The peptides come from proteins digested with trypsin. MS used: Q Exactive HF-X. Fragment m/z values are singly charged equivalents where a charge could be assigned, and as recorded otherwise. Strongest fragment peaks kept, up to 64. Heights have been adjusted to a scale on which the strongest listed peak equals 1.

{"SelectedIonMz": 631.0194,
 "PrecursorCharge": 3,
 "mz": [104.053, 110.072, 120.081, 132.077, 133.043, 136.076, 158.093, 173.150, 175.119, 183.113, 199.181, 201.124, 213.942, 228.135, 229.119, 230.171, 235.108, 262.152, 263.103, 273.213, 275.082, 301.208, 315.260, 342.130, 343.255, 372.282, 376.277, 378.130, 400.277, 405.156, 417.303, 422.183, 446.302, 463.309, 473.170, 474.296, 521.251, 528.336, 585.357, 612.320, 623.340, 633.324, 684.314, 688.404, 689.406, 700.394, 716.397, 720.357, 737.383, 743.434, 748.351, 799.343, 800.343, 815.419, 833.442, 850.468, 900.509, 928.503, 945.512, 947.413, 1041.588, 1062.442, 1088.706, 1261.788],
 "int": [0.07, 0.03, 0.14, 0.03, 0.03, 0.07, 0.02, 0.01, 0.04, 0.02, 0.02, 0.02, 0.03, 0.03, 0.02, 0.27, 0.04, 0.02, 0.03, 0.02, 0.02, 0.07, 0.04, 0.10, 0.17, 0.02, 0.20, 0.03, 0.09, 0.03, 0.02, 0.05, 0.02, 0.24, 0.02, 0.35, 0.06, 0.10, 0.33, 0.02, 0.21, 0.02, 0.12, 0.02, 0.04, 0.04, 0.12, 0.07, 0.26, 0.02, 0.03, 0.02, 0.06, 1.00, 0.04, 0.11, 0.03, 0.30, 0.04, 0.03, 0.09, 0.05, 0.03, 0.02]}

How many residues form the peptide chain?
It has 12 residues.

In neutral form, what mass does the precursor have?
Multiplying (m/z − 1.00728) by 3 gives a neutral mass of 1890.036 Da.

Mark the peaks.
imm M 104.05, imm C(cam) 133.04, int DI-28 201.12, int IN 228.14, int DI 229.12, intact tag 230.17, int NC[+57.0215] 275.08, a1 315.26, int PED 342.13, b1 343.26, y1 376.28, a2 446.30, y2 463.31, int MPED 473.17, b2 474.30, y3 623.34, b4 700.39, y4-17 720.36, y4 737.38, b5 815.42, y5-17 833.44, y5 850.47, a6 900.51, b6 928.50, b7 1041.59

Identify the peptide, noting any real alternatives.
[+229.1629]-IMPEDIIINC[+57.0215]SK[+229.1629]
Confidence: 99%

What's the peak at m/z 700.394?
The peak at m/z 700.394 belongs to b4, i.e. the first 4 residues (IMPE), charge 1+.

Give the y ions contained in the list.
y1, y2, y3, y4 and y5.

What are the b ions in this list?
b1, b2, b4, b5, b6 and b7.

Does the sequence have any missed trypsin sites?
Count: 0.